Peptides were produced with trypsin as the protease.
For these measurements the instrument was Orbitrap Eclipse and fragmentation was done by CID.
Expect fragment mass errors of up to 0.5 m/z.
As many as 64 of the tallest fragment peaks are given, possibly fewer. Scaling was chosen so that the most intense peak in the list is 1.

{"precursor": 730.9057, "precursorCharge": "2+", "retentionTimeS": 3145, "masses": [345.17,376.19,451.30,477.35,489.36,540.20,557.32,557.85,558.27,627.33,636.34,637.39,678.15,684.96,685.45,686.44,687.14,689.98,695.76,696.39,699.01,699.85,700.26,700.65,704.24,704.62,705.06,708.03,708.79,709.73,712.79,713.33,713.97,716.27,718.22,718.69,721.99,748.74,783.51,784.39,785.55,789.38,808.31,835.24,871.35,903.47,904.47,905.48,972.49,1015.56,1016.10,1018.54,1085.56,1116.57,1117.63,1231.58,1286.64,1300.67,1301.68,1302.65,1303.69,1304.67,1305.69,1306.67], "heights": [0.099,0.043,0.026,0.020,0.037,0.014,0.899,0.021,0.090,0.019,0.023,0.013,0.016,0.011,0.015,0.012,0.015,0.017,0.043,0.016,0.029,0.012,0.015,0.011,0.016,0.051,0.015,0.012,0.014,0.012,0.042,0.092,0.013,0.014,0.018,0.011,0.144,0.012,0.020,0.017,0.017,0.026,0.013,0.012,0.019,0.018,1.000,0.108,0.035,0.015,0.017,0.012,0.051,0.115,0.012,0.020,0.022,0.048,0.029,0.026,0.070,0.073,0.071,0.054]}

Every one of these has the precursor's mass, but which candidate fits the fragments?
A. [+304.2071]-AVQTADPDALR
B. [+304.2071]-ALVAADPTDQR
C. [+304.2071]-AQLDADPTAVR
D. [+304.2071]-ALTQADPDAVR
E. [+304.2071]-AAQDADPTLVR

D, which is [+304.2071]-ALTQADPDAVR.

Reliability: 99%
Assignments:
345.17  y_3
376.19  b_1
489.36  b_2
557.32  y_5
721.99  prec-H2O^2+
789.38  b_5
904.47  b_6
905.48  b_6 iso1
972.49  y_9
1085.56  y_10
1116.57  b_8
1117.63  b_8 iso1
1286.64  b_10